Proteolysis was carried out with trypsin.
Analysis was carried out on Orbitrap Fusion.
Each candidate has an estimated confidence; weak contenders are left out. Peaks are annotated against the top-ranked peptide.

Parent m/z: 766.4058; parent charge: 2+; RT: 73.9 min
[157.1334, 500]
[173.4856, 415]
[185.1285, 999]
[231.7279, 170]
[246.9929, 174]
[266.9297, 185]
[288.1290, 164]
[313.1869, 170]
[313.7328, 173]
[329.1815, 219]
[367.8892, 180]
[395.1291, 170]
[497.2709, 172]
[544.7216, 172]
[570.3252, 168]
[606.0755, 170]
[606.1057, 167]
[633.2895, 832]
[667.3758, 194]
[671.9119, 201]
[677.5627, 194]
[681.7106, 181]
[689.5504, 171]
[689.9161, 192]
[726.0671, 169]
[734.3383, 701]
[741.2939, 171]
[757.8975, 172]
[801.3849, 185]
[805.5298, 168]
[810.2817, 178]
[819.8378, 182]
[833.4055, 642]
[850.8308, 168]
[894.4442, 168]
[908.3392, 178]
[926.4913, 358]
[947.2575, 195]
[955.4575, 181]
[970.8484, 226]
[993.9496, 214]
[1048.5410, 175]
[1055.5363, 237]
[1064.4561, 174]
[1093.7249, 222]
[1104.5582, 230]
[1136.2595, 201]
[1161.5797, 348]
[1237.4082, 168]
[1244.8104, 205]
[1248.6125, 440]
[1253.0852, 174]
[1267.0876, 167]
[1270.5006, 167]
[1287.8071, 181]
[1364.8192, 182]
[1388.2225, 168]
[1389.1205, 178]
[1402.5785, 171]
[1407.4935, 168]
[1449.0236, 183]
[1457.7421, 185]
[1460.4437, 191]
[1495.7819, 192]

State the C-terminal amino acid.
Lysine [K].

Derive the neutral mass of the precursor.
Applying (m/z − 1.00728) × 2 yields 1530.797 Da.

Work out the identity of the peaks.
y5 = 633.29, y6 +T = 734.34, y7 +V = 833.41, y10 +GTI = 1104.56, y11 +G = 1161.58, y12 +S = 1248.61, b2 +LA = 185.13, a2 = 157.13, prec-NH3^2 = 757.90, int. GGTI = 329.18

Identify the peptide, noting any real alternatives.
LAVSGGTIVTPEMEK (confident, 99%)

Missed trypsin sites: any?
Count: 0.

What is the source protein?
Guanine deaminase (CHLRE_03g145267v5, A0A2K3DVB1), residues 349 to 363.